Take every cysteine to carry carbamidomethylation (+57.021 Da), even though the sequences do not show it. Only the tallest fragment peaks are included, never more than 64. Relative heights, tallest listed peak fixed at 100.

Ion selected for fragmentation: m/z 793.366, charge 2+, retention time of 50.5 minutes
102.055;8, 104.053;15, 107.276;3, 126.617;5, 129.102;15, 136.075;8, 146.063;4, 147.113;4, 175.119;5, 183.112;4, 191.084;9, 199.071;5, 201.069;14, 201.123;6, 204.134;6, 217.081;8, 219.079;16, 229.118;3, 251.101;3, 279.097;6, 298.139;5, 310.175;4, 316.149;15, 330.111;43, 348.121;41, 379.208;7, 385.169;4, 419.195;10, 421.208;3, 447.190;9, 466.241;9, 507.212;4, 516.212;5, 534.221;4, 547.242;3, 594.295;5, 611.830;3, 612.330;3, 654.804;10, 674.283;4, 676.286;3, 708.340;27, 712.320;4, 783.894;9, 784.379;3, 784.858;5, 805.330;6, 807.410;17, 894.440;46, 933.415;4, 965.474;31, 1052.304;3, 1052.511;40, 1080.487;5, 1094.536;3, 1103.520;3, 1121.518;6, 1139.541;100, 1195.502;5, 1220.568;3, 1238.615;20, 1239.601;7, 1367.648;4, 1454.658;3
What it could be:
1. MSEVSSASVNQSGFR	0.99
Mods: none; Elemental formula: C64H104N20O25S; Share of listed intensity explained: 77%; Bonds covered: 12 of 14; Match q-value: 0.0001; Protein match: Beta-amylase (AXG93_4346s1230, A0A176WRX4); Measured neutral mass: 1584.717 Da
Peak identities:
102.055;8 "immonium E", 104.053;15 "immonium M", 107.276;3 "unassigned", 126.617;5 "unassigned", 129.102;15 "unassigned", 136.075;8 "unassigned", 146.063;4 "unassigned", 147.113;4 "unassigned", 175.119;5 "y1", 183.112;4 "unassigned", 191.084;9 "a2", 199.071;5 "int(SE-H2O)", 201.069;14 "b2-H2O", 201.123;6 "int(EV-CO)", 204.134;6 "unassigned", 217.081;8 "int(SE)", 219.079;16 "b2", 229.118;3 "int(EV)", 251.101;3 "unassigned", 279.097;6 "unassigned", 298.139;5 "int(SEV-H2O)", 310.175;4 "unassigned", 316.149;15 "int(SEV)", 330.111;43 "b3-H2O", 348.121;41 "b3", 379.208;7 "y3", 385.169;4 "unassigned", 419.195;10 "a4", 421.208;3 "unassigned", 447.190;9 "b4", 466.241;9 "y4", 507.212;4 "unassigned", 516.212;5 "b5-H2O", 534.221;4 "b5", 547.242;3 "unassigned", 594.295;5 "y5", 611.830;3 "unassigned", 612.330;3 "unassigned", 654.804;10 "unassigned", 674.283;4 "b7-H2O", 676.286;3 "unassigned", 708.340;27 "y6", 712.320;4 "unassigned", 783.894;9 "unassigned", 784.379;3 "unassigned", 784.858;5 "p-NH3²⁺", 805.330;6 "unassigned", 807.410;17 "y7", 894.440;46 "y8", 933.415;4 "unassigned", 965.474;31 "y9", 1052.304;3 "unassigned", 1052.511;40 "y10", 1080.487;5 "unassigned", 1094.536;3 "unassigned", 1103.520;3 "unassigned", 1121.518;6 "unassigned", 1139.541;100 "y11", 1195.502;5 "unassigned", 1220.568;3 "unassigned", 1238.615;20 "y12", 1239.601;7 "unassigned", 1367.648;4 "y13", 1454.658;3 "unassigned"
Probably mixed in: YDLDFKEENNDGK [z=2] - 147.113 y1, 204.134 y2, 279.097 b2, 547.242 y5, 676.286 y6, 805.330 y7, 1080.487 y9

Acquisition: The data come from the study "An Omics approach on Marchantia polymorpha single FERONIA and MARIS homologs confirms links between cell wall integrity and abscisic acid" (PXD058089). Species of origin: Marchantia polymorpha. Conditions of this sample: run type: fraction series; material: thallus with rhizoids; pooled conditions: Tak-1, Tak-2, Mpfer-1, Mpmri-1; extract: strong cation exchange fractionation; fraction: SCX fraction 6. Protein digestion was performed with trypsin. Instrument: Q Exactive Plus; fragmentation: HCD.